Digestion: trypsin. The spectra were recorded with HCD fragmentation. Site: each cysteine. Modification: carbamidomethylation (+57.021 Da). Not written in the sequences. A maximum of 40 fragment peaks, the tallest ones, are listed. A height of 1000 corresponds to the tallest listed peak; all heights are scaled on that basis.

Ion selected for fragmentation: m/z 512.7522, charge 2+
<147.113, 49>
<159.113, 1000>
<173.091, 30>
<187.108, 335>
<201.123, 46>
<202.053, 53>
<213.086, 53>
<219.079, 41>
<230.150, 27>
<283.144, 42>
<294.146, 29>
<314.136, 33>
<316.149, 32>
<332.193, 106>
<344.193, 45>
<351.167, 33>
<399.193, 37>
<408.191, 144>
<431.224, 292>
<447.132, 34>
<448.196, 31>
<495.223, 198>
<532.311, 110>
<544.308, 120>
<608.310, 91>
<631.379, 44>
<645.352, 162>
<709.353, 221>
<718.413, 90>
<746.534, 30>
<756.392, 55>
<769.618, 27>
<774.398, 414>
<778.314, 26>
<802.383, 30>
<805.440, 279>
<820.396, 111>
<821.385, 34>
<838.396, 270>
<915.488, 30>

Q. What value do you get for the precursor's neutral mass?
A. It is 1023.490 Da, since (m/z − 1.00728) × 2 gives that value.

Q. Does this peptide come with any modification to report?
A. The answer is yes: oxidation on M9.

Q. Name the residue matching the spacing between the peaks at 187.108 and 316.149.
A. The residue matching the gap of 129.041 is glutamate (E), residue mass 129.043.

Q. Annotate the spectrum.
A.
| m/z | ion |
|---|---|
| 147.113 | y1+ |
| 294.146 | y2+ |
| 351.167 | y3+ |
| 408.191 | y4+ |
| 495.223 | y5+ |
| 608.310 | y6+ |
| 709.353 | y7+ |
| 838.396 | y8+ |
| 187.108 | b2+ |
| 316.149 | b3+ |
| 230.150 | y2-CH4SO+ |
| 344.193 | y4-CH4SO+ |
| 431.224 | y5-CH4SO+ |
| 544.308 | y6-CH4SO+ |
| 645.352 | y7-CH4SO+ |
| 774.398 | y8-CH4SO+ |
| 820.396 | y8-H2O+ |
| 159.113 | a2+ |
| 201.123 | int(LS) |

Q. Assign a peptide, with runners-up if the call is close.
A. SVETLSGGM(ox)K
Reliability: secure

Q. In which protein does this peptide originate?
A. ATP-binding protein (AZI86_07405, A0A150WRB3, Bdellovibrio bacteriovorus), residues 134 to 143; number of other genes with the same peptide: 3.

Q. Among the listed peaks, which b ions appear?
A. b2 and b3.

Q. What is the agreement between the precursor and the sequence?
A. Using the theoretical m/z of 512.7526, one obtains an error of -0.8 ppm.

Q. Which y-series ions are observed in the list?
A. y1, y2, y3, y4, y5, y6, y7 and y8.